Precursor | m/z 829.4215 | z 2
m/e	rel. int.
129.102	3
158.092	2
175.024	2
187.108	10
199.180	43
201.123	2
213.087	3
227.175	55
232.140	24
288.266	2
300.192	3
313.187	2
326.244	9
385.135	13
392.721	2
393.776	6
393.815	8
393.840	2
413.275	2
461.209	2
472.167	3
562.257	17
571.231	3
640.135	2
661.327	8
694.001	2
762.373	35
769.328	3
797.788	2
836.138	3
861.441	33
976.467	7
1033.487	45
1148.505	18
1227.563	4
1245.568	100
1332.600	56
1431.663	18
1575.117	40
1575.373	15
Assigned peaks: 158.092 y1-NH3+, 187.108 int. VS, 199.180 a2+, 201.123 int. VT, 213.087 int. PD, 227.175 b2+, 232.140 y2+, 300.192 int. LVS, 326.244 b3+, 385.135 int. PDGD, 413.275 b4+, 461.209 y4+, 562.257 y5+, 661.327 y6+, 762.373 y7+, 861.441 y8+, 976.467 y9+, 1033.487 y10+, 1148.505 y11+, 1227.563 y12-H2O+, 1245.568 y12+, 1332.600 y13+, 1431.663 y14+
Putative IDs:
1. LLVSPDGDVTVTNDGR (confidence 99%)
Modified residues: none | Theoretical neutral mass: 1656.8319 Da | Bond coverage: 12 of 15 | From protein: T-complex protein 1 subunit epsilon (G4VF75) | Position in protein: 65-80 | Taxon: Schistosoma mansoni | Neutral mass: 1656.828 Da

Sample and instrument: The sample was sourced from Schistosoma mansoni. Conditions of this sample: material: esophageal fragment of adult worm; time: adult, 45 days after mouse infection. Enzyme used for proteolysis: trypsin. The experiment used Q Exactive HF as its mass spectrometer.